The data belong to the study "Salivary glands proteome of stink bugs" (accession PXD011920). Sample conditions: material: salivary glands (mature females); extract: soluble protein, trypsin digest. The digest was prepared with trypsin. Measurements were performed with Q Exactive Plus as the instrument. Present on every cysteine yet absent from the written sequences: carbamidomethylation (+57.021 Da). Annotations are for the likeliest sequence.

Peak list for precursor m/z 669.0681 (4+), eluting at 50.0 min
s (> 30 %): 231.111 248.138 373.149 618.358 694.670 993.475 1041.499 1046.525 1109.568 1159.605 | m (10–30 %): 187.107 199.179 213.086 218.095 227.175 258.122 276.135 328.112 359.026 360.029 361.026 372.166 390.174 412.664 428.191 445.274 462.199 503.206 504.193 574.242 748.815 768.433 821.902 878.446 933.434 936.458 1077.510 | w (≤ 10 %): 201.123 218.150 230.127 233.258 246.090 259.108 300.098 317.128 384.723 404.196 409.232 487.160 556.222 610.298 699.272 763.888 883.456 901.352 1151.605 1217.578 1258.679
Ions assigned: 218.150 y2 +AK | 445.274 y4 +NI | 768.433 y7 +VSH | 384.723 y7 2+ | 883.456 y8 +D | 1046.525 y9 +Y | 1159.605 y10 +I | 1258.679 y11 +V | 763.888 y13 2+ +MH | 1041.499 y18 2+ | 694.670 y18 3+ | 276.135 b2 +QF | 390.174 b3 +N | 201.123 y2-NH3 | 258.122 b2-H2O | 259.108 b2-NH3 | 372.166 b3-H2O | 373.149 b3-NH3 | 503.206 b4-H2O | 504.193 b4-NH3 | 574.242 b5-H2O | 901.352 b8-H2O | 699.272 b12-H2O 2+ | 748.815 b13-H2O 2+ | 248.138 a2 | 187.107 internal VS | 213.086 internal PD | 218.095 internal NM-CO | 246.090 internal NM | 317.128 internal NMA | 328.112 internal PDD | 556.222 internal PDDLD
Candidate sequences: {"QFNMAPDDLDMHVIYDVSHNIAK": 0.99}
Chemical formula: C117H177N31O37S2 | Mass error: +2.6 ppm | Bonds covered: 11 of 22 | Precursor neutral mass: 2672.243 Da